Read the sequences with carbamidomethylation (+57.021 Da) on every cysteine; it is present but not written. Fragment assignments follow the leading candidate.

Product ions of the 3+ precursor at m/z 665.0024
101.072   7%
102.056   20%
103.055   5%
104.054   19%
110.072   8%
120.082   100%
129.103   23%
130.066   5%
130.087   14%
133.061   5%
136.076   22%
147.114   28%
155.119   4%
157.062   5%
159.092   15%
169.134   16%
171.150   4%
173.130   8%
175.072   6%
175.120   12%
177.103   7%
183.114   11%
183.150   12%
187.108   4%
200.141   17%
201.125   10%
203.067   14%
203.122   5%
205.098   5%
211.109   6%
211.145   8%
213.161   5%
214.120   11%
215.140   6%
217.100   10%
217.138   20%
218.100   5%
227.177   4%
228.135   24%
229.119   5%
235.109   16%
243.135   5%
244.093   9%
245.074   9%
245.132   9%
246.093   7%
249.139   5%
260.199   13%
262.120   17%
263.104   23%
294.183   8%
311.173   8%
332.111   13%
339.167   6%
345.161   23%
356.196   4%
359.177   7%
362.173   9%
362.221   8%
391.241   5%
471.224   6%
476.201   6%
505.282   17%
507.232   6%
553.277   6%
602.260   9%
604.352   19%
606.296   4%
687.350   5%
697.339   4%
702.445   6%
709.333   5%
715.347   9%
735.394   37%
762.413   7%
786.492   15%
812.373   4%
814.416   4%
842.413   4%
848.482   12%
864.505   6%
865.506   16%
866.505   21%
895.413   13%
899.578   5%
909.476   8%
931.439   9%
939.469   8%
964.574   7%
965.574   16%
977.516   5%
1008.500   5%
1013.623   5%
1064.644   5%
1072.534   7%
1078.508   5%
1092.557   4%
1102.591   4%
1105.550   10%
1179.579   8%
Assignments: 147.114: y1 +K, 260.199: y2 +I, 391.241: y3 +M, 505.282: y4 +N, 604.352: y5 +V, 735.394: y6 +M, 848.482: y7 +I, 977.516: y8 +E, 1092.557: y9 +D, 1179.579: y10 +S, 245.132: b2 +IM, 602.260: b6, 715.347: b7 +L, 814.416: b8 +V, 129.103: y1-H2O, 130.087: y1-NH3, 931.439: y17-H2O²⁺, 697.339: b7-H2O, 217.138: a2, 687.350: a7, 228.135: internal-GGL, 332.111: internal-SDE, 345.161: internal-MVN, 356.196: internal-QGGL, 359.177: internal-NMI, 476.201: internal-MVNM, 101.072: immonium Q, 102.056: immonium E, 104.054: immonium M
Call: IMDQGGLVSDEIMVNMIK (secure, 99%)
Elemental formula: C84H145N21O28S3; Monoisotopic mass: 1991.9730 Da; Error: +6.2 ppm; Share of listed intensity explained: 35%; Bonds covered: 13 of 17; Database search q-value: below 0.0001; Observed mass: 1991.985 Da; Order taken from the database: I1-M2, D3-G6

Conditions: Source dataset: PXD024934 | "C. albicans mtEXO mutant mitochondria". The sample material stems from Candida albicans. Sample conditions: material: isolated mitochondria; extract: FASP trypsin digest. Protease for the digest: trypsin. Fragmentation by HCD; spectra measured on LTQ Orbitrap Elite.